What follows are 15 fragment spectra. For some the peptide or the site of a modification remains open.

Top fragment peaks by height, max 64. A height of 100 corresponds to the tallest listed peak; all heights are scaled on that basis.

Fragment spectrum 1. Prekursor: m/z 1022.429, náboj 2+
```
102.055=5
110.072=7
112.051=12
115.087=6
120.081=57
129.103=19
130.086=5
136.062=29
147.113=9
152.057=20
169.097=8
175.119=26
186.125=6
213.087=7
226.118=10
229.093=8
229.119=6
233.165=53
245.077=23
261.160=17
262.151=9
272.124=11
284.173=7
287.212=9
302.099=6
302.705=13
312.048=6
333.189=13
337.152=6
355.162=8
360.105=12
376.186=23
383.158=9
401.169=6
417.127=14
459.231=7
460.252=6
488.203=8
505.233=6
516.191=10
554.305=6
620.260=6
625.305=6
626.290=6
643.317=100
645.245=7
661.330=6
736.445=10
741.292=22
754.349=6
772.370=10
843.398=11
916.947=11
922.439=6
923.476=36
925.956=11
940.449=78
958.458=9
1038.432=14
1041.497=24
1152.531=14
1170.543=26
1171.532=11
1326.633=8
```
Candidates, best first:
1. FIDEDGVETPAEPSGS[+79.9663]ASR	0.80
2. FIDEDGVETPAEPS[+79.9663]GSASR	0.15
The peaks do not settle the modification site.
Observed mass: 2042.843 Da
Peak annotations (top candidate): y7-H3PO4 643.317, y10-H3PO4 940.449, immonium F 120.081, a2 233.165, y12-H3PO4 1170.543, y1 175.119, y11-H3PO4 1041.497, b3 376.186, internal-DE 245.077, y7 741.292, b2 261.160, internal-DEDG 417.127, y10 1038.432, y3 333.189, internal-DED 360.105, internal-DGV 272.124, y9-H3PO4 843.398, y12-H3PO4 isotope 1171.532, y8-H3PO4 772.370, y2 262.151, internal-PA 169.097, y14-H3PO4 1326.633, y5-H3PO4 459.231, b5 620.260, internal-EDGV 401.169, internal-ID 229.119, internal-EDG 302.099, b4 505.233, immonium E 102.055

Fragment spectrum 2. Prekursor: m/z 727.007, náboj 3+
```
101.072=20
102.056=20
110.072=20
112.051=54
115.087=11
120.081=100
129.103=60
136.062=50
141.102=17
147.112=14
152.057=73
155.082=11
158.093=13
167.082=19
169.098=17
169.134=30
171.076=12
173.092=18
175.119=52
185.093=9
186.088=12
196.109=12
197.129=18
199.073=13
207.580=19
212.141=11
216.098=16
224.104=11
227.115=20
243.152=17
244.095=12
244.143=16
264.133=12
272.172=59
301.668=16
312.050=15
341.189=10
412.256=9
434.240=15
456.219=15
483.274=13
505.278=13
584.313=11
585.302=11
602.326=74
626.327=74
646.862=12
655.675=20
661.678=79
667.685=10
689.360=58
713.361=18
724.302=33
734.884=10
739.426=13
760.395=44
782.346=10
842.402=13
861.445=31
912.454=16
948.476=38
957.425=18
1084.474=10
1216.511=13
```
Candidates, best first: not identified
Observed mass: 2177.999 Da

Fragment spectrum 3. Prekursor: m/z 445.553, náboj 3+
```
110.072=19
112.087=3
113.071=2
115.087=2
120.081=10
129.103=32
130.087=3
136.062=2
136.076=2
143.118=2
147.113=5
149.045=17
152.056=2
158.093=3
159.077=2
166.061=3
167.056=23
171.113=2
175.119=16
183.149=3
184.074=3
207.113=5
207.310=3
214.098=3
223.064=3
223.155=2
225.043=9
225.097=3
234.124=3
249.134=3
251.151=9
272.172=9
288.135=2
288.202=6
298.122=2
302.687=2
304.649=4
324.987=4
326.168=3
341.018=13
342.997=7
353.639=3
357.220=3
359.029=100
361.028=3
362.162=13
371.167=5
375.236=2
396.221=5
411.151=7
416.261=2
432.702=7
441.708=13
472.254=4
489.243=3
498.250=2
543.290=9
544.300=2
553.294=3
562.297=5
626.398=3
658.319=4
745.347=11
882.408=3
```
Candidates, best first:
1. IKLHSDADS[+79.9663]LR	0.95
Matched intensity: 22%
Bonds covered: 2 of 10
Observed mass: 1333.637 Da
Peak annotations: immonium H 110.072, y1 175.119, y8-H3PO4²⁺ 441.708, y7-H3PO4 745.347, y5-H3PO4 543.290, y2 288.202, y10-H3PO4²⁺ 562.297, y6-H3PO4 658.319, y4-H3PO4 472.254, y1-NH3 158.093, immonium R-NH3 112.087, y3-H3PO4 357.220, y8-H3PO4 882.408, y9-H3PO4²⁺ 498.250, y5-H3PO4 isotope 544.300

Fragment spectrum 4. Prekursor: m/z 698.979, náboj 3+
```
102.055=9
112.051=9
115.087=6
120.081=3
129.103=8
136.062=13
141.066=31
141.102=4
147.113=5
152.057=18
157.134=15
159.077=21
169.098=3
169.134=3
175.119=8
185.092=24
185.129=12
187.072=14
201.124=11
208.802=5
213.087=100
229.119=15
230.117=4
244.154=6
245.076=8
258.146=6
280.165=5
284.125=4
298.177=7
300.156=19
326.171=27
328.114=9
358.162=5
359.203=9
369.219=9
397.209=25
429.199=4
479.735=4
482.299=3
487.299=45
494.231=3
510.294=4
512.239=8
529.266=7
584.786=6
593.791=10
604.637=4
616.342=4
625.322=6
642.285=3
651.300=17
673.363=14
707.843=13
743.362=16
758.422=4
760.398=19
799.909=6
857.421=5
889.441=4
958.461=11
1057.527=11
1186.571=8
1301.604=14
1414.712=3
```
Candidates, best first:
1. ADPDIAIDEVS[+79.9663]ESGEPSRK	0.99
Matched intensity: 52%
Bonds covered: 9 of 18
Observed mass: 2093.915 Da
Peak annotations: y4 487.299, internal-PDI 326.171, internal-PDIA 397.209, a2 159.077, internal-DIA 300.156, y7 760.398, y12-H3PO4²⁺ 651.300, y7-NH3 743.362, y6 673.363, y12-H3PO4 1301.604, b2 187.072, y13-H3PO4²⁺ 707.843, y9-H3PO4 958.461, y10-H3PO4 1057.527, y11-H3PO4²⁺ 593.791, immonium E 102.055, internal-DPD 328.114, y11-H3PO4 1186.571, b5 512.239, y1-H2O 129.103, y10-H3PO4²⁺ 529.266, internal-PDIAID 625.322, y15-H3PO4²⁺ 799.909, y4²⁺ 244.154, y1 147.113, internal-IDE 358.162, y16-H3PO4²⁺ 857.421, b3 284.125, y9-H3PO4²⁺ 479.735, internal-PDIAI 510.294, internal-AIDE 429.199, y8 889.441, y5 616.342, b5-H2O 494.231

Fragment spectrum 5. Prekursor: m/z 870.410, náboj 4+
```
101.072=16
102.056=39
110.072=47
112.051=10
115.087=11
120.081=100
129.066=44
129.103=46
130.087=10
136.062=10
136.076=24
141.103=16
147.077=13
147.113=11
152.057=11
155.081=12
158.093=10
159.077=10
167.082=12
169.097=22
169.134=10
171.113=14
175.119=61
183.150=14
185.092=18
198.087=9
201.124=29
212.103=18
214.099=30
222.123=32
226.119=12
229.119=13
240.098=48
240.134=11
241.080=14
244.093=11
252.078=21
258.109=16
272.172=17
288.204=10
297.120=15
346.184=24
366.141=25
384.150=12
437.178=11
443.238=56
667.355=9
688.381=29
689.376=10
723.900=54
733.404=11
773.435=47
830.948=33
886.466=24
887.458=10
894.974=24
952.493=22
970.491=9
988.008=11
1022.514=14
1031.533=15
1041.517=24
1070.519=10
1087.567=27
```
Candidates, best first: unknown
Observed mass: 3477.611 Da

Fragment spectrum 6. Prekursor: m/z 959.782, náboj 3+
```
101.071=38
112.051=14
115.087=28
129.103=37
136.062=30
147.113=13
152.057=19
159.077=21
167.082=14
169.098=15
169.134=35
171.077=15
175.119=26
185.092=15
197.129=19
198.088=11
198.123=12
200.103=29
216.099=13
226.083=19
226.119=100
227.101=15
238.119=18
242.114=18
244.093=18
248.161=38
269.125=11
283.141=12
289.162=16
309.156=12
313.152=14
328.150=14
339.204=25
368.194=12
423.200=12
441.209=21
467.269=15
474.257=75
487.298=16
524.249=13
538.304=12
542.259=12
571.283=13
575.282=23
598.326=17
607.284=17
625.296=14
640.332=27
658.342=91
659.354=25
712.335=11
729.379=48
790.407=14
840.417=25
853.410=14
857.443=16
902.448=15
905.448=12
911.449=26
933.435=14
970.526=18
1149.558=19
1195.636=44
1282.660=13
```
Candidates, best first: no reliable match
Observed mass: 2876.324 Da

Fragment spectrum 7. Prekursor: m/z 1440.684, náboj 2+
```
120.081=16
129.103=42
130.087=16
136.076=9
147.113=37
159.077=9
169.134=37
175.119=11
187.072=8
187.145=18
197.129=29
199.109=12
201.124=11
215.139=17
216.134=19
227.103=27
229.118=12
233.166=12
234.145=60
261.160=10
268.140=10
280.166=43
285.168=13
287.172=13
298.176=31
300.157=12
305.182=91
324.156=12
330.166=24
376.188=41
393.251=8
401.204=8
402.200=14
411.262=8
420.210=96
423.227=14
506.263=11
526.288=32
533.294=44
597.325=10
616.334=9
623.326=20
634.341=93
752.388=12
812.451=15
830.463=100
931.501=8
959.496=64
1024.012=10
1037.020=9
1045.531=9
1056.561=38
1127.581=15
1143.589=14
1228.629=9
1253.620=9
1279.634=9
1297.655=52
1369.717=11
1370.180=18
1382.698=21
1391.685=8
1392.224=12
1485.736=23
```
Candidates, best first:
1. IFDLADQRPATS[+79.9663]PSGTSPEPVTIDASK	0.90
2. IFDLADQRPAT[+79.9663]SPSGTSPEPVTIDASK	0.05
The peaks do not settle the modification site.
Matched intensity: 85%
Bonds covered: 14 of 26
Observed mass: 2879.353 Da
Peak annotations (top candidate): y8 830.463, y4 420.210, y6 634.341, y3 305.182, b8 959.496, y2 234.145, b12-H3PO4 1297.655, y5 533.294, internal-PVT-H2O 280.166, y1-H2O 129.103, b3 376.188, y1 147.113, internal-PV-CO 169.134, internal-PVTID 526.288, internal-PVT 298.176, internal-PV 197.129, internal-PE 227.103, internal-TID 330.166, y15 1485.736, y2-H2O 216.134, internal-TI-CO 187.145, internal-TI 215.139, y1-NH3 130.087, immonium F 120.081, y8-H2O 812.451, b10 1127.581, y4-H2O 402.200, y11 1143.589, internal-PEPV 423.227, y3-H2O 287.172, internal-QR 285.168, internal-PE-CO 199.109, internal-PEP 324.156, internal-DLA 300.157, a2 233.166, internal-DL 229.118, internal-VT 201.124, internal-PVTIDA 597.325, b2 261.160, y6-H2O 616.334, b11 1228.629, internal-GT 159.077, a8 931.501, internal-AD 187.072, internal-PVTI 411.262, internal-TIDA 401.204

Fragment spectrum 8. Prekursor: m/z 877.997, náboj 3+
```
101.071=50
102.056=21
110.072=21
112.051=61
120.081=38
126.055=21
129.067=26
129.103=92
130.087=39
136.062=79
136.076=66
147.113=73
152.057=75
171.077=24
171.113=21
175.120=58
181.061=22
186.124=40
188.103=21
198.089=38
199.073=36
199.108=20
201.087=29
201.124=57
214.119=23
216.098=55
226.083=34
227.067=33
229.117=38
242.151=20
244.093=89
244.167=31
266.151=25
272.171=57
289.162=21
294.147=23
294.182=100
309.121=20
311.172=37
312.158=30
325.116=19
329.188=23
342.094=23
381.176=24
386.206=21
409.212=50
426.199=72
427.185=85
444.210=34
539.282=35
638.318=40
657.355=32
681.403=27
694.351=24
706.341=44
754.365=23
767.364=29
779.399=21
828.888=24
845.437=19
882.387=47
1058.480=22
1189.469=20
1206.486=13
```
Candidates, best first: no confident match
Observed mass: 2630.969 Da

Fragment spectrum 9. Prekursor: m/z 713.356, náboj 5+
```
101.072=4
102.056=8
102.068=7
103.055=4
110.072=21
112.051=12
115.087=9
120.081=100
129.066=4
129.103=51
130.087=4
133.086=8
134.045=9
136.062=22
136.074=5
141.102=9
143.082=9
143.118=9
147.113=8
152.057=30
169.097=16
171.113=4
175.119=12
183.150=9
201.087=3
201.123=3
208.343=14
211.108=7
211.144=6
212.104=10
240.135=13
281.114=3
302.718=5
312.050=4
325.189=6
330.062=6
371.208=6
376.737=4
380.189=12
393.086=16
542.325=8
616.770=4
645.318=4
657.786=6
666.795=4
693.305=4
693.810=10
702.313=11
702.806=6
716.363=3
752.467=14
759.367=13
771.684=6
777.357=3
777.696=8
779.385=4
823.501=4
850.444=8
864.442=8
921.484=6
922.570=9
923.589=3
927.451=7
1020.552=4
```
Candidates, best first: no peptide assigned
Observed mass: 3561.744 Da

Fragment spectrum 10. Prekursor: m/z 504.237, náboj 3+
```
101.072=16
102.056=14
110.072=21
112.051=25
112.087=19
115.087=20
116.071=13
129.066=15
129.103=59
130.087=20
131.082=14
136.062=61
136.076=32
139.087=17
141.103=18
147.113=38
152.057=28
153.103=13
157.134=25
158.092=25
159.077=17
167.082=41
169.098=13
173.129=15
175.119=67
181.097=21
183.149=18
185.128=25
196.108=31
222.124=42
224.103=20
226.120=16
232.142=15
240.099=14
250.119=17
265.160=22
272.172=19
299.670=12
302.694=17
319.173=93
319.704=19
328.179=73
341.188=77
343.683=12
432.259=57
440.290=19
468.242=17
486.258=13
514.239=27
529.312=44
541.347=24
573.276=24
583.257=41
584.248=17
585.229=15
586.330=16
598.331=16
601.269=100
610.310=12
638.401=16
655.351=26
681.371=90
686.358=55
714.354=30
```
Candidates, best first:
1. NGRGESITS[+79.9663]PISGR	0.95
Matched intensity: 40%
Bonds covered: 9 of 13
Observed mass: 1509.689 Da
Peak annotations: b6 601.269, y3 319.173, b3 328.179, y1 175.119, y4 432.259, a7 686.358, y5 529.312, b6-H2O 583.257, b7 714.354, b5 514.239, y1-NH3 158.092, a6 573.276, y5²⁺ 265.160, immonium R-NH3 112.087, b6-NH3 584.248, y6-H3PO4 598.331, y2 232.142, immonium E 102.056, y6-H3PO4²⁺ 299.670

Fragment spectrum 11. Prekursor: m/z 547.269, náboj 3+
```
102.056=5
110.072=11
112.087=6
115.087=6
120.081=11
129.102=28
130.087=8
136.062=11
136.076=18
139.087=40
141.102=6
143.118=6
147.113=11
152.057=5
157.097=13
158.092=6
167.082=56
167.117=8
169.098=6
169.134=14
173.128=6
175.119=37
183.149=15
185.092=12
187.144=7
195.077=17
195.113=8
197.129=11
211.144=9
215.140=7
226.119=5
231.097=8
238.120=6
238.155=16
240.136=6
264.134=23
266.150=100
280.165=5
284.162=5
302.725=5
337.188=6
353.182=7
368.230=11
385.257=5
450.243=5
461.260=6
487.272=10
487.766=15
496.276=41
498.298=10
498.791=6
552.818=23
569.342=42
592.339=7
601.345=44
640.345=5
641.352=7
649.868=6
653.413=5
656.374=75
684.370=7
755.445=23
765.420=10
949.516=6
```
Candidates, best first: not identified
Observed mass: 1638.785 Da

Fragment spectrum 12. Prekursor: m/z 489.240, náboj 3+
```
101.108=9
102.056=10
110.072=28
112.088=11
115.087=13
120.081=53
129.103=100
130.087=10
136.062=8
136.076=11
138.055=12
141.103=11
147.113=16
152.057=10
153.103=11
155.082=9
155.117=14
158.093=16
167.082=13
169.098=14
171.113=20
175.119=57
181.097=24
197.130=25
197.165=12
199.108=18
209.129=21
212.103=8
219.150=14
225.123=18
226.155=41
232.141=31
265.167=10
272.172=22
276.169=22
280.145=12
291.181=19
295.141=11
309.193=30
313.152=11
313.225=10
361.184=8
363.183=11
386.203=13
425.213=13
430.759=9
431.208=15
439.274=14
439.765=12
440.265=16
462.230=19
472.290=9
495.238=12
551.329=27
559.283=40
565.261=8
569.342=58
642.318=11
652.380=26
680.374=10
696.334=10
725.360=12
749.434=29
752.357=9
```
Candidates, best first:
1. KIAPTNTT[+79.9663]PTEGR	0.80
2. KIAPT[+79.9663]NTTPTEGR	0.10
3. KIAPTNT[+79.9663]TPTEGR	0.10
The peaks do not settle the modification site.
Observed mass: 1464.698 Da
Peak annotations (top candidate): y1 175.119, y5 559.283, y2 232.141, b4-NH3²⁺ 197.130, y3²⁺ 181.097, y4 462.230, y1-NH3 158.093, y5²⁺ 280.145, internal-PTN-H2O 295.141, internal-PTN 313.152, y6-H3PO4 642.318, immonium R-NH3 112.088, immonium E 102.056, b3 313.225, a1 101.108, y3 361.184

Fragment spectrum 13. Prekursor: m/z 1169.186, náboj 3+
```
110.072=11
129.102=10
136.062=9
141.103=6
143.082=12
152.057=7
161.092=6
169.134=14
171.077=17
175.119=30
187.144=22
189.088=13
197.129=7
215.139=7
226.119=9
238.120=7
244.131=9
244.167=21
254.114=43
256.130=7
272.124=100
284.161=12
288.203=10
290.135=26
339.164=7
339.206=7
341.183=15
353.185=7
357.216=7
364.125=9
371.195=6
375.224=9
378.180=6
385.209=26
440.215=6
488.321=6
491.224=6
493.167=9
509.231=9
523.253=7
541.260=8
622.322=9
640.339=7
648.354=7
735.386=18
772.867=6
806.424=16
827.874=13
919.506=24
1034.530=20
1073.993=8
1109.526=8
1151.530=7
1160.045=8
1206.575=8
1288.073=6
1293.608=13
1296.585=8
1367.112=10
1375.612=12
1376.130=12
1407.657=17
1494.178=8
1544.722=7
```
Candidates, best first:
1. TSTISS[+79.9663]VGTGTDTATNTATNHNSGDDLASC[+57.0215]TVLR	0.60
2. TSTIS[+79.9663]SVGTGTDTATNTATNHNSGDDLASC[+57.0215]TVLR	0.30
The peaks do not settle the modification site.
Observed mass: 3504.536 Da
Peak annotations (top candidate): b3-H2O 272.124, y1 175.119, b3 290.135, b4-H2O 385.209, y8 919.506, internal-TI-CO 187.144, y9 1034.530, y6 735.386, y13 1407.657, b2-H2O 171.077, y7 806.424, y12 1293.608, b2 189.088, y27²⁺ 1375.612, y27²⁺ isotope 1376.130, immonium H 110.072, y2 288.203, y27-NH3²⁺ 1367.112, y20²⁺ 1073.993, y11 1206.575, y21²⁺ 1109.526, y22²⁺ 1160.045, y25²⁺ 1296.585, y5 648.354, y14 1544.722, internal-TI 215.139, y22-NH3²⁺ 1151.530, internal-TI-H2O 197.129, y14²⁺ 772.867, y25-NH3²⁺ 1288.073, a2 161.092, y4 488.321

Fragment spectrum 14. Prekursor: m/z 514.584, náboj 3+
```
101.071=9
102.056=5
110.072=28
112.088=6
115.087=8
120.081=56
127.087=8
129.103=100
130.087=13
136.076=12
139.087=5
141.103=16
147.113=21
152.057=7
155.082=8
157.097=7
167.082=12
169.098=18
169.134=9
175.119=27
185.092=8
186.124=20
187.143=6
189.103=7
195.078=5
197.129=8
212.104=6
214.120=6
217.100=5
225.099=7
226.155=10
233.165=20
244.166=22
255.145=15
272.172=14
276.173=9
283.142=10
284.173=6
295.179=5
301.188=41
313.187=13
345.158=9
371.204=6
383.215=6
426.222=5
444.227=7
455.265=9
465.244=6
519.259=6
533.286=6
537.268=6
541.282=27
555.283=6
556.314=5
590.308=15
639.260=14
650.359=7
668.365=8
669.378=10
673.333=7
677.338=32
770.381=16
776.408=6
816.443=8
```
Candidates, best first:
1. IS[+79.9663]PTSSIVSGFNPR	0.60
2. ISPTS[+79.9663]SIVSGFNPR	0.15
3. ISPTSS[+79.9663]IVSGFNPR	0.15
4. ISPT[+79.9663]SSIVSGFNPR	0.10
The peaks do not settle the modification site.
Observed mass: 1540.730 Da
Peak annotations (top candidate): immonium F 120.081, y6 677.338, y1 175.119, y2-NH3 255.145, y5 590.308, y2 272.172, b7-H3PO4 668.365, y4 533.286, immonium R-NH3 112.088, y7 776.408, b6-H3PO4 555.283

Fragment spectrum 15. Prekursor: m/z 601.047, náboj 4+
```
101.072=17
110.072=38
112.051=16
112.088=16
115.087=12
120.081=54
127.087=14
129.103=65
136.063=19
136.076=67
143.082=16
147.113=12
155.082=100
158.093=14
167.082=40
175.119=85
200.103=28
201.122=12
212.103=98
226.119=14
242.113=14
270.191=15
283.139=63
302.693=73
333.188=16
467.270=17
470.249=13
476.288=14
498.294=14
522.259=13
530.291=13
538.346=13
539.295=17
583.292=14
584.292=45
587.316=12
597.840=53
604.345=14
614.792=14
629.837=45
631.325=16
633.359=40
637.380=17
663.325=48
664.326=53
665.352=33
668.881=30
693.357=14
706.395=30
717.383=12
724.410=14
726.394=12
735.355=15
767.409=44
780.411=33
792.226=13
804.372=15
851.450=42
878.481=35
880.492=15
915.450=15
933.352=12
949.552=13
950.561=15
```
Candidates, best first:
1. RLS[+79.9663]QVASPGVPNAQAM[+15.9949]LNHASR as its M+1 isotope	0.99
Matched intensity: 38%
Bonds covered: 11 of 21
Observed mass: 2400.159 Da (M+1 peak)
Peak annotations: y1 175.119, internal-PNA 283.139, b5 664.326, y12²⁺ 663.325, y5 584.292, y8-CH4SO 851.450, immonium H 110.072, b9-H3PO4 878.481, y7-CH4SO 780.411, b6-H3PO4 637.380, immonium Q 101.072, b4-H3PO4 467.270, immonium R-NH3 112.088, y12-CH4SO²⁺ 631.325, y3 333.188, b6 735.355, b2 270.191, y8 915.450, b7-H2O 804.372, y11²⁺ 614.792, b2-NH3²⁺ 127.087, internal-SPG 242.113, y1-NH3 158.093, b7-H3PO4 724.410, y9²⁺ 522.259, y4 470.249

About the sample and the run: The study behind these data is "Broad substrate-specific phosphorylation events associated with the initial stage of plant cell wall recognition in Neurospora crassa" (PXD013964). Sample: Neurospora crassa. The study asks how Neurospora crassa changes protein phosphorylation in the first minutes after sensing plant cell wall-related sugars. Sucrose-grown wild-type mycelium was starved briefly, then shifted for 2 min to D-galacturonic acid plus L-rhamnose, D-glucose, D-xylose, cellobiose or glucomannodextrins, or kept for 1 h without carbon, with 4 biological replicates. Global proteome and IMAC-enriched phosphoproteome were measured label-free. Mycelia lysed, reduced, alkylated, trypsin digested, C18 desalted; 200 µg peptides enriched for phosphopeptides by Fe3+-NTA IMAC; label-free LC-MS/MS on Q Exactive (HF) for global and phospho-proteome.